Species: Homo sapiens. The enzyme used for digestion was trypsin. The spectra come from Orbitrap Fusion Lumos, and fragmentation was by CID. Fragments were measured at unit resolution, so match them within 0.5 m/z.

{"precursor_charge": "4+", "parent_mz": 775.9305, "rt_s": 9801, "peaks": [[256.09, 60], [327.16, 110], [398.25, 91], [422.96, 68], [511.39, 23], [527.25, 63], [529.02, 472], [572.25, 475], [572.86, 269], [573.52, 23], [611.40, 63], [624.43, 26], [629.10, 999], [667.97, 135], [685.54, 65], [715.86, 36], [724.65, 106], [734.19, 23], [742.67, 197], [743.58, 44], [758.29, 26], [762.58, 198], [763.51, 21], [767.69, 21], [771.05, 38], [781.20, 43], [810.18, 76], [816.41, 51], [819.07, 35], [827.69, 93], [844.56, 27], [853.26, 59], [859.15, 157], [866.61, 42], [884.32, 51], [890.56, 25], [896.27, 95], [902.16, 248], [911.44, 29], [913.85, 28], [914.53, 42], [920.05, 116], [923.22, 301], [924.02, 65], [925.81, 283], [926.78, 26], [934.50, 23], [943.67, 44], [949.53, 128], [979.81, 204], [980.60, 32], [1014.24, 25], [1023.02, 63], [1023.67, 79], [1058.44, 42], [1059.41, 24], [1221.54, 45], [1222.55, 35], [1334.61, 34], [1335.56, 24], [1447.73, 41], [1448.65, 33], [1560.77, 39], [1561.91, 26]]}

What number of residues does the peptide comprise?
The peptide has 26 residues.

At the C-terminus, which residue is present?
Lysine, i.e. K.

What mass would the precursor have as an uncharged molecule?
First m/z − 1.00728, then × 4: 3099.693 Da.

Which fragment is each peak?
844.56: y5
422.96: y5++
529.02: y7++
572.25: y8++
629.10: y9++
685.54: y10++
742.67: y11++
771.05: y12++
827.69: y13++
884.32: y14++
859.15: y20+++
902.16: y21+++
925.81: y22+++
949.53: y23+++
256.09: b3
327.16: b4
398.25: b5
527.25: b6
911.44: b9
1058.44: b10
1221.54: b11
1334.61: b12
667.97: b12++
1447.73: b13
724.65: b13++
1560.77: b14
781.20: b14++
866.61: b16++
923.22: b17++
979.81: b18++
1023.02: b19++
896.27: y21-H2O+++ or y21-NH3+++
1059.41: b10 iso1
1222.55: b11 iso1
1335.56: b12 iso1
1448.65: b13 iso1
1561.91: b14 iso1

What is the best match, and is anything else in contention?
(ac)-AAAAAEQQQFYLLLGNLLSPDNVVRK(tmt) [99%]